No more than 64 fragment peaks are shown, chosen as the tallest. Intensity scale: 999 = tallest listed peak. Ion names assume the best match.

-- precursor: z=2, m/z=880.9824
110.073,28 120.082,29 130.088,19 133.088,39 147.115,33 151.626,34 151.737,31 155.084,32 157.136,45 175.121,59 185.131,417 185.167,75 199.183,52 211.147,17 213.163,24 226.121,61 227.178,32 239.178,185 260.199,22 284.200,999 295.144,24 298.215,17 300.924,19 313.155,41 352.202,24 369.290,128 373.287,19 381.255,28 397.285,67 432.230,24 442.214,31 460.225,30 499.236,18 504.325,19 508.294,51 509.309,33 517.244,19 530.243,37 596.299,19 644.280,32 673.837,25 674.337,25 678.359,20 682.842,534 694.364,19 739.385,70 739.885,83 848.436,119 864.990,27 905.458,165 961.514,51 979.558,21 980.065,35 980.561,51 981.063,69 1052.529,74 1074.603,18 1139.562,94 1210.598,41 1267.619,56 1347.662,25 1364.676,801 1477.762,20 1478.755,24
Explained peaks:
mz,ion
175.12,y1
508.29,y4
694.36,y6
848.44,y8
905.46,y9
1052.53,y10
1139.56,y11
1210.60,y12
1267.62,y13
1364.68,y14
682.84,y14^2+
1477.76,y15
739.39,y15^2+
185.13,b2
284.20,b3
397.29,b4
673.84,y14-H2O^2+
157.14,a2
369.29,a4
155.08,internal PG
185.17,internal VI-CO
211.15,internal IP
213.16,internal VI
226.12,internal PGA
313.16,internal PGAS
381.26,internal AVIP
460.23,internal PGASF
517.24,internal PGASFG
120.08,Imm-F
674.34,y14-H2O^2+ isotope
739.89,y15^2+ isotope
1478.76,y15 isotope
Leading candidate: LAVIPGASFGPGGEGYIR
Confidence in the match: 99%
Next best: none in contention
Mass error: +13.9 ppm
Share of listed intensity explained: 79%
Bonds covered: 12 of 17
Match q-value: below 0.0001

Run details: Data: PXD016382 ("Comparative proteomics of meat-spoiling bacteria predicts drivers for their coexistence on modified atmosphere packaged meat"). Sample details: material: bacterial cells; medium: meat simulation medium; time: exponential growth phase. Digestion: trypsin. Fragment spectra were generated by HCD and measured on Q Exactive HF-X.